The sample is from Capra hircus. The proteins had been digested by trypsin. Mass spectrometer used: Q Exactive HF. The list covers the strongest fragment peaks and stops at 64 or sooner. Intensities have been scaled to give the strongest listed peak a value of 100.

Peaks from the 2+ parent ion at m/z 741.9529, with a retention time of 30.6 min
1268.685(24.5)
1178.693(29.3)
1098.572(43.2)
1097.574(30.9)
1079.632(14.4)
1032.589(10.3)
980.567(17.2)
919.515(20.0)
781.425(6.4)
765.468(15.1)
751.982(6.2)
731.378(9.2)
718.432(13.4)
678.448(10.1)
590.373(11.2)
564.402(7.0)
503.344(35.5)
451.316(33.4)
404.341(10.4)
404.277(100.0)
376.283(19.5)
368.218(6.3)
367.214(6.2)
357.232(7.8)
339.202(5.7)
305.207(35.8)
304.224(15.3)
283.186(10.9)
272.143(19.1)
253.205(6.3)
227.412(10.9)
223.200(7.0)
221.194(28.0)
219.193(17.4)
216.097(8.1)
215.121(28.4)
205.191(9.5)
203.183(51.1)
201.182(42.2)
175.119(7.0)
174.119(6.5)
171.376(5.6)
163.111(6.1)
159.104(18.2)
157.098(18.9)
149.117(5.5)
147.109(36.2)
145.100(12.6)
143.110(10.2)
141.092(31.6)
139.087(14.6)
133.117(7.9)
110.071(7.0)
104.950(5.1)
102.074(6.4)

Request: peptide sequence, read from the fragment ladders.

With a charge of 2+, the precursor at m/z 741.9529 amounts to 1481.891 Da as a neutral molecule.

Here is the y series, read from the C-terminus and starting from water plus a proton (19.018):
y1 451.316: +432.298 = K(+304.21)
y2 564.402: +113.086 = L/I
y3 678.448: +114.046 = N
y4 765.468: +87.020 = S
y6 980.567: +215.099 = maybe N + T, or Q + S; order not shown
y7 1079.632: +99.065 = V
What remains between the final y ion and the whole peptide (MH+)? 403.27 = V with the terminal +304.21

b ladder (N-terminus first), start = proton (1.007):
b1 404.277: +403.270 = V with the terminal +304.21
b2 503.344: +99.067 = V
b3 590.373: +87.029 = S
b4 718.432: +128.059 = Q
b6 919.515: +201.083 = maybe N + S; order not shown
b7 1032.589: +113.074 = L/I
MH+ minus water minus the last b ion: 432.30 = K(+304.21)

The peptide in the match is (+304.21)-VVSQSNLK(+304.21), at 1481.903 Da by calculation. The steps do not tell L from I, so the letters chosen there are not shown by the ladders.

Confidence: very strong
Peak assignments: 404.28 [b(1)]; 503.34 [b(2)]; 451.32 [y(1)]; 919.52 [b(6)]; 376.28 [a(1)]; 980.57 [y(6)]; 765.47 [y(4)]; 1079.63 [y(7)]; 718.43 [b(4)]; 590.37 [b(3)]; 1032.59 [b(7)]; 678.45 [y(3)]; 564.40 [y(2)]